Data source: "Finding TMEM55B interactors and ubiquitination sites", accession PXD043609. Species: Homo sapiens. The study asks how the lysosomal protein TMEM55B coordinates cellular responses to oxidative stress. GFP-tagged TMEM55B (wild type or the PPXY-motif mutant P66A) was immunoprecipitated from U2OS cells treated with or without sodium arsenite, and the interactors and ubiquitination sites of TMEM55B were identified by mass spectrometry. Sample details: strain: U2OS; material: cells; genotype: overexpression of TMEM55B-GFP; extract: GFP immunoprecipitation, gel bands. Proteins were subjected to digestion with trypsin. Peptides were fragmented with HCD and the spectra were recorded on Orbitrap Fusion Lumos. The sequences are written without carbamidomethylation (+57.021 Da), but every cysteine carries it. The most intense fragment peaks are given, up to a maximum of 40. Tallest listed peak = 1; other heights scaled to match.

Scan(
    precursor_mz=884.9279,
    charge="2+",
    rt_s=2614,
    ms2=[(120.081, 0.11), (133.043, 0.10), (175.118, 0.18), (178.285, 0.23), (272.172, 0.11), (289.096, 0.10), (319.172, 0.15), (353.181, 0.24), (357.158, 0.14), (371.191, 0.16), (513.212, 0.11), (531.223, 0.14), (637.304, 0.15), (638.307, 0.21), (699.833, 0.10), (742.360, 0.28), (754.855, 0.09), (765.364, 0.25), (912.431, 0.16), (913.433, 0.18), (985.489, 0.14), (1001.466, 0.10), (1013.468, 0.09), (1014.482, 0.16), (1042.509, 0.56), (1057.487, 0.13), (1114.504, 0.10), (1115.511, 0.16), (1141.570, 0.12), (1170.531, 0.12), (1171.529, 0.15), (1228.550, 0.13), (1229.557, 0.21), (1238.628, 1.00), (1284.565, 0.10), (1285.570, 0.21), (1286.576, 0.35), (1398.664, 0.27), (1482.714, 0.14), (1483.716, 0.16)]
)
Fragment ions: imm. C(cam) 133.043; y1 175.118; y2 272.172; QC internal 289.096; b3-H2O 353.181; CPV internal 357.158; b3 371.191; b4-H2O 513.212; b4 531.223; y12++ 699.833; y13-H2O++ 754.855; y8 985.489; y9 1042.509; y10 1141.570; y11 1238.628; y12 1398.664
Putative IDs:
1. ELQCPVGVPCQQTPR - 0.99
Modifications: only the fixed ones | Matched intensity: 47% | Precursor neutral mass: 1767.841 Da